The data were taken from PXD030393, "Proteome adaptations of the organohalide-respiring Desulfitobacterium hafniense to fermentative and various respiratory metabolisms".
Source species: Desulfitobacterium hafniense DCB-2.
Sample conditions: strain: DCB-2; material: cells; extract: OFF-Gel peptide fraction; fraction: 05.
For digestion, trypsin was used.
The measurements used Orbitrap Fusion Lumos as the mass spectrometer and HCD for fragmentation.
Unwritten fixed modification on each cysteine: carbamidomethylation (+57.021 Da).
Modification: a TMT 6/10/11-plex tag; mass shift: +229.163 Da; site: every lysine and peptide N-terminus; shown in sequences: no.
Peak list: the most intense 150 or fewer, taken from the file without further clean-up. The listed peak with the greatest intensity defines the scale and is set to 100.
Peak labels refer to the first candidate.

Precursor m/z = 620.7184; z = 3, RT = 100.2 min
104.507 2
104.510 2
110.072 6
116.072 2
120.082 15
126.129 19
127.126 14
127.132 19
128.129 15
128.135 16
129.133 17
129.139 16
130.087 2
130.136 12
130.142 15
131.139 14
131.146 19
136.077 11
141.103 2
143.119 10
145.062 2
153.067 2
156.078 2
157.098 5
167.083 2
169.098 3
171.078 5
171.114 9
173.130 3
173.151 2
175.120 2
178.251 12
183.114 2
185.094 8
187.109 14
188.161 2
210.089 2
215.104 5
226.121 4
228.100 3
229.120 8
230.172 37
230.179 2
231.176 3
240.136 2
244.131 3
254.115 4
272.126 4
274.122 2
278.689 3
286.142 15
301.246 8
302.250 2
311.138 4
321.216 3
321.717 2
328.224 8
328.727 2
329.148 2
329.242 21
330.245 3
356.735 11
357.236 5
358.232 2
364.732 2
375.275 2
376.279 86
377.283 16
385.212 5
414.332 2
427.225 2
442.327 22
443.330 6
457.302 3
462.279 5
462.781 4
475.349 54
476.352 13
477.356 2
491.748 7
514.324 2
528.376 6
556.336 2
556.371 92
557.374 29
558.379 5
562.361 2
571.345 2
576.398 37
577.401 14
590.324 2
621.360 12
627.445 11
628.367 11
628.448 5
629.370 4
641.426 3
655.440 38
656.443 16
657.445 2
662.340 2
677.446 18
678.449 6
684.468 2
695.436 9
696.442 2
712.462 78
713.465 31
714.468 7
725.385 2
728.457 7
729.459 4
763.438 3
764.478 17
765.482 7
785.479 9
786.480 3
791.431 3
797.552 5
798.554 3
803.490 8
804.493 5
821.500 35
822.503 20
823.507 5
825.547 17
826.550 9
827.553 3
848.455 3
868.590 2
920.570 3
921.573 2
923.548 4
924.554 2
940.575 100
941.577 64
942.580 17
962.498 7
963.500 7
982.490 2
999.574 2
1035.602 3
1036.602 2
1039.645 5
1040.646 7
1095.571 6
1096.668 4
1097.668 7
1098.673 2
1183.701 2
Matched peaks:
376.279  y1 +K
475.349  y2 +V
576.398  y3 +T
677.446  y4 +T
764.478  y5 +S
821.500  y6 +G
920.570  y7 +V
1035.602  y8 +D
329.242  b1 +V
442.327  b2 +L
556.371  b3 +N
655.440  b4 +V
712.462  b5 +G
825.547  b6 +L
940.575  b7 +D
1039.645  b8 +V
1096.668  b9 +G
1183.701  b10 +S
803.490  y6-H2O
695.436  b5-NH3
923.548  b7-NH3
301.246  a1
414.332  a2
528.376  a3
627.445  a4
684.468  a5
797.552  a6
143.119  int. GL-CO
145.062  int. GS
157.098  int. VG
171.114  int. GL
187.109  int. DV-CO
215.104  int. DV
226.121  int. VGS-H2O
229.120  int. LD
244.131  int. VGS
272.126  int. DVG
286.142  int. GLD
385.212  int. VGLD
230.172  cleaved tag
126.129  reporter ion
127.126  reporter ion
127.132  reporter ion
128.129  reporter ion
128.135  reporter ion
129.133  reporter ion
129.139  reporter ion
130.136  reporter ion
130.142  reporter ion
131.139  reporter ion
131.146  reporter ion
231.176  cleaved tag iso1
302.250  a1 iso1
330.245  b1 iso1
377.283  y1 iso1
443.330  b2 iso1
476.352  y2 iso1
477.356  y2 iso2
557.374  b3 iso1
558.379  b3 iso2
577.401  y3 iso1
628.448  a4 iso1
656.443  b4 iso1
657.445  b4 iso2
678.449  y4 iso1
696.442  b5-NH3 iso1
713.465  b5 iso1
714.468  b5 iso2
765.482  y5 iso1
798.554  a6 iso1
804.493  y6-H2O iso1
822.503  y6 iso1
823.507  y6 iso2
826.550  b6 iso1
827.553  b6 iso2
921.573  y7 iso1
924.554  b7-NH3 iso1
941.577  b7 iso1
942.580  b7 iso2
1036.602  y8 iso1
1040.646  b8 iso1
Peptide candidates:
- VLNVGLDVGSTTVK (0.99)
Mods: only the fixed ones
Chemical formula: C77[13C]8H148N18[15N]2O25
Calculated mass: 1859.1134 Da
Mass error: +10.7 ppm
Explained intensity: 82%
Protein match: CoA-substrate-specific enzyme activase (Dhaf_2933, B8FYN3)
Species: Desulfitobacterium hafniense
Neutral mass: 1859.133 Da